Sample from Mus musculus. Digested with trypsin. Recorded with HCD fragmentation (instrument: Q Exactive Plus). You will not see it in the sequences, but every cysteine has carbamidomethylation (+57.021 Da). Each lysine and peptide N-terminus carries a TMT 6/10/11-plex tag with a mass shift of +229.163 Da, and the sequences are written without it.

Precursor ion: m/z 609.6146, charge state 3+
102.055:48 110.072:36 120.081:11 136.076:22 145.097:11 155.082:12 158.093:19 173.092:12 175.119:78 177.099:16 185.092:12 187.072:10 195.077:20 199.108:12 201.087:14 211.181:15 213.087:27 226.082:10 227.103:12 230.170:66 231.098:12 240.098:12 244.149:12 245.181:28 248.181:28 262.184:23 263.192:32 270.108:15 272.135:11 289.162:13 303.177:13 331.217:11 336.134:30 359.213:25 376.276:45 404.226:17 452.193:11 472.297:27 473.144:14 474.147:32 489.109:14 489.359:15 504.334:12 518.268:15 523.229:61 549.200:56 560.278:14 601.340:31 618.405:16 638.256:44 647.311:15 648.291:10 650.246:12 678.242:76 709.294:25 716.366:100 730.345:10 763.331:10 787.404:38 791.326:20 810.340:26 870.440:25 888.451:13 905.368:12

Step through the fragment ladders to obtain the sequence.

The precursor ion (m/z 609.6146, charge 3+) has a neutral mass of 1825.822 Da.

y ions in order from the C-terminus, measured from water plus a proton (19.018):
y1 175.119: +156.101 = R
y2 289.162: +114.043 = N
y3 452.193: +163.031 = M(+31.99)
y4 523.229: +71.036 = A
y5 638.256: +115.027 = D
y6 709.294: +71.038 = A
y7 810.340: +101.046 = T
Beyond the last y ion, up to the whole peptide (MH+): 1016.49 = an unresolved gap

b series from the N-terminal end, starting value H+ (1.007):
b1 359.213: +358.206 = E with the terminal +229.16
b2 472.297: +113.084 = L/I
b3 601.340: +129.043 = E
b4 716.366: +115.026 = D
b5 787.404: +71.038 = A
b6 888.451: +101.047 = T

From b 888.451, y 810.340 and the neutral mass: 129.05 = E

Calculated mass 1825.820 Da; matched peptide ELEDATETADAM[Dioxidation]NR. Note that the steps do not separate L from I.

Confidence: high
Assignments:
b4: 716.366
y1: 175.119
whole tag: 230.170
y4: 523.229
imm E: 102.055
y5: 638.256
b5: 787.404
b3: 601.340
b2: 472.297
y7: 810.340
y6: 709.294
b1: 359.213
b6-H2O: 870.440
y1-NH3: 158.093
y2: 289.162
b6: 888.451
y2-NH3: 272.135
y3: 452.193
a1: 331.217